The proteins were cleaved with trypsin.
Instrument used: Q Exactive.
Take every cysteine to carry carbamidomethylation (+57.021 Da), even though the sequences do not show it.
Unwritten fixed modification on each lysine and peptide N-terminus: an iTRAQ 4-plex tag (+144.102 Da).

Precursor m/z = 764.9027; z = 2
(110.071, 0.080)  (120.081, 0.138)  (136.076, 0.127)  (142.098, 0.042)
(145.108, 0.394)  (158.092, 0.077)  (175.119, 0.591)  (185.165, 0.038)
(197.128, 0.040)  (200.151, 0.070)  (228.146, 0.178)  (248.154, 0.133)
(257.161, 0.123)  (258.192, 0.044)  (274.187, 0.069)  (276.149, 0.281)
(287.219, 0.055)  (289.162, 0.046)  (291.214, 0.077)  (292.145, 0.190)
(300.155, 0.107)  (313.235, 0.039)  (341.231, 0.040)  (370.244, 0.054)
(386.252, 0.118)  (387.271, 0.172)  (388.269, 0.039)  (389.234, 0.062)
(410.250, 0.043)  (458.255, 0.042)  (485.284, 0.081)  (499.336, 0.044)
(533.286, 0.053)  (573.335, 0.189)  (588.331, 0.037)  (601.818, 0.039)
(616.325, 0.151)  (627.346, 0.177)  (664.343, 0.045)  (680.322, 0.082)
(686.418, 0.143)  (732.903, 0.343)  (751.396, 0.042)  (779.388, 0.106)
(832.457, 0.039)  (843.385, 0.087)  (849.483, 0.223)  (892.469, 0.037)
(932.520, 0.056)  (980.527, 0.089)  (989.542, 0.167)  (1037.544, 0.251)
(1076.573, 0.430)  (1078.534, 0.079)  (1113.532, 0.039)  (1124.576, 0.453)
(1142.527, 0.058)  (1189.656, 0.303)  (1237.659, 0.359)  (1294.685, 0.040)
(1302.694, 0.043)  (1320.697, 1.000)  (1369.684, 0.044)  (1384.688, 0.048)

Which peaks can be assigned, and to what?
ion	m/z
immonium Y	136.076
tag ion	145.108
y1-NH3	158.092
y1	175.119
y2-NH3	257.161
y2	274.187
b1	292.145
LGE internal	300.155
b2-CH4SO	341.231
y3-NH3	370.244
y3	387.271
b4-CH4SO	485.284
y5	573.335
b5-CH4SO	616.325
b5	680.322
y6	686.418
prec-CH4SO^2	732.903
b6-CH4SO	779.388
y7-NH3	832.457
b6	843.385
y7	849.483
b7-CH4SO	892.469
y8	980.527
y9	1037.544
b9-CH4SO	1078.534
y10	1124.576
b9	1142.527
y11	1237.659

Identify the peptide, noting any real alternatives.
M[+15.9949]ISGMYLGEIVR, 99%

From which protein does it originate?
Hexokinase-3 (Hk3, Q3TRM8), residues 749 to 760 (other genes whose proteins hold it: 2).